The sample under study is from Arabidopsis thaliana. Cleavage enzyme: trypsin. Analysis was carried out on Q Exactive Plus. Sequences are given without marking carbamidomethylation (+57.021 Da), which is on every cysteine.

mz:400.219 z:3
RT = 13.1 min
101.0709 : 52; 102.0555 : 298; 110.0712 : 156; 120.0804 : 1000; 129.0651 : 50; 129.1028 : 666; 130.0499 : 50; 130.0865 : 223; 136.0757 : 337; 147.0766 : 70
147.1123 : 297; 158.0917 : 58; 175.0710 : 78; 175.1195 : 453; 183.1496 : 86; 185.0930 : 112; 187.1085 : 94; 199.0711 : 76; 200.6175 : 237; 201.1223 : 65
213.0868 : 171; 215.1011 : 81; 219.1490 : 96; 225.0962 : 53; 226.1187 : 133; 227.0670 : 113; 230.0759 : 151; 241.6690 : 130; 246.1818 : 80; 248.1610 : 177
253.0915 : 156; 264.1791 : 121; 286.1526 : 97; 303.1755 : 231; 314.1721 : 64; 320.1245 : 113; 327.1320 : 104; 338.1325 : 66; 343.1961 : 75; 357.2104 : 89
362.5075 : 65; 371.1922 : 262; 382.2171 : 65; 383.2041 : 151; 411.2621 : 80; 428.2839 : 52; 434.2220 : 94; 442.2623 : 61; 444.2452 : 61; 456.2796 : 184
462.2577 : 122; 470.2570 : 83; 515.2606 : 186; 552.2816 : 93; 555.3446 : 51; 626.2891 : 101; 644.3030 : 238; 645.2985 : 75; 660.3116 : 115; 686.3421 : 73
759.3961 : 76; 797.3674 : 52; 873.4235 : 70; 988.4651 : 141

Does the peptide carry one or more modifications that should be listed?
No, there is none to report.

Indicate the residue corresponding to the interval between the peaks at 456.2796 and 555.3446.
Delta = 99.0650; match: valine (V) (residue mass 99.0684).

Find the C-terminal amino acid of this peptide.
Arginine (R)

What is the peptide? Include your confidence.
IKDVVEDPQR
ID confidence: 98%

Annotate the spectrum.
y(1) (175.12); Imm-E (102.06); y(5) (644.30); y(3)++ (200.62); y(2) (303.18); y(4) (515.26); b(4) (456.28); y(3)-NH3 (383.20); y(5)-H2O (626.29); y(2)-NH3 (286.15); b(3) (357.21); internal KDV (343.20); y(3)-H2O (382.22); internal DVV (314.17); internal KDVV (442.26); y(1)-NH3 (158.09); a(4) (428.28); Imm-Q (101.07); b(5) (555.34)